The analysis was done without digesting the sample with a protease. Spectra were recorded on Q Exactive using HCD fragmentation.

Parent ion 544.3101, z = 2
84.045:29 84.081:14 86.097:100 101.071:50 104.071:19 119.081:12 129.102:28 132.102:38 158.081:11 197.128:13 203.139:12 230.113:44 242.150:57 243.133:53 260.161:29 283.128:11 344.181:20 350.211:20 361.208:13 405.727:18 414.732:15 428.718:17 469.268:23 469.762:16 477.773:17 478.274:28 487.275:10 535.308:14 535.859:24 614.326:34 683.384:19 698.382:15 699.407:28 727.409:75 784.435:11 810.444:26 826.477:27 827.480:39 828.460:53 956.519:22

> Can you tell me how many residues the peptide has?
Number of residues: 9.

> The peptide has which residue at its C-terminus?
Residue: leucine or isoleucine (L/I).

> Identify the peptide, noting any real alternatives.
  VERQTITQL (prob. 98%)

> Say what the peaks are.
y1 (132.102) | y2 (260.161) | y3 (361.208) | b5 (614.326) | b6 (727.409) | b7 (828.460) | b7++ (414.732) | b8 (956.519) | y2-H2O (242.150) | y2-NH3 (243.133) | y3-NH3 (344.181) | b7-H2O (810.444) | b7-H2O++ (405.727) | precursor-H2O++ (535.308) | internal-QT (230.113) | Imm-E-H2O (84.045) | Imm-L/I (86.097) | Imm-Q (101.071)